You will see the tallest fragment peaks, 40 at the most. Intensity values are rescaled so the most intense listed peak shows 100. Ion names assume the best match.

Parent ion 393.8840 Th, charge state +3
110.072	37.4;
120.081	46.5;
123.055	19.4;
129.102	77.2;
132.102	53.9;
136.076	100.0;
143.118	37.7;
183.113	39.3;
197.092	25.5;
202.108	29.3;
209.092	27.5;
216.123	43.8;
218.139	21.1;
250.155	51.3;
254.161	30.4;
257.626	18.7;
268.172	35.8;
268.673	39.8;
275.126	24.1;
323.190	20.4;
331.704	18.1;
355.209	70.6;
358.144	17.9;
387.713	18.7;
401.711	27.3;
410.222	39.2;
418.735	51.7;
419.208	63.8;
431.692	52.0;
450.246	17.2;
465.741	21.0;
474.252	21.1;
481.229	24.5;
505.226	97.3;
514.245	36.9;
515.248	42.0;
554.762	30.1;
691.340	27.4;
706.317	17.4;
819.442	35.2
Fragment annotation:
| m/z | ion |
|---|---|
| 132.102 | y1 |
| 136.076 | imm(Y) |
| 401.711 | b6-NH3++ |
| 410.222 | b6++ |
| 465.741 | b7-NH3++ |
| 474.252 | b7++ |
| 819.442 | b6 |
Interpretation: KIREYEQTL
Posterior probability: 0.90
Mods: none
Elemental formula: C52H86N14O17
Calculated mass: 1178.6295 Da
Share of listed intensity explained: 20%
Backbone bonds with an ion: 3 of 8
Protein: Homeobox protein cut-like 1 (CUX1, P39880)
Residues: 145-153
Neutral mass: 1178.630 Da

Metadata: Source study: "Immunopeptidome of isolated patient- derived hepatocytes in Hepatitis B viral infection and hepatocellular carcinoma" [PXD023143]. Material from Homo sapiens was analysed. Experimental condition: extract: HLA-I bound peptides (immunoprecipitation). Measurement was carried out with no protease digestion. Precursors were fragmented using HCD; instrument: Orbitrap Fusion Lumos.